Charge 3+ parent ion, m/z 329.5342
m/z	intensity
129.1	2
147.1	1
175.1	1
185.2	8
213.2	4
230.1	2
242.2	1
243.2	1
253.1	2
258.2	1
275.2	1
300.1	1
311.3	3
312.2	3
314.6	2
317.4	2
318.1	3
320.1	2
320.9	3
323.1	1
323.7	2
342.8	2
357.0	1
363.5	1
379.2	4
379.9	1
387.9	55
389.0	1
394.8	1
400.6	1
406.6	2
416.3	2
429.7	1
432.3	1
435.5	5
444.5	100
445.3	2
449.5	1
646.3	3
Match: VLKEEIQK (moderate, 80%) or VLSLEGQLK (very weak, 15%)
Labelled peaks under the best match:
a2	185.2
b2	213.2
y6(2+)	387.9
y7(2+)	444.5
y5	646.3

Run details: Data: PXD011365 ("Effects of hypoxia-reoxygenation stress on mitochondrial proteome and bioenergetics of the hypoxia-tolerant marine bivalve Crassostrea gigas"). The biological source of the sample is Magallana gigas. The sample: material: gill mitochondria; extract: phosphoprotein-enriched mitochondrial proteins. The enzyme used for digestion was trypsin. The fragment scans are low resolution (about ±0.5 m/z).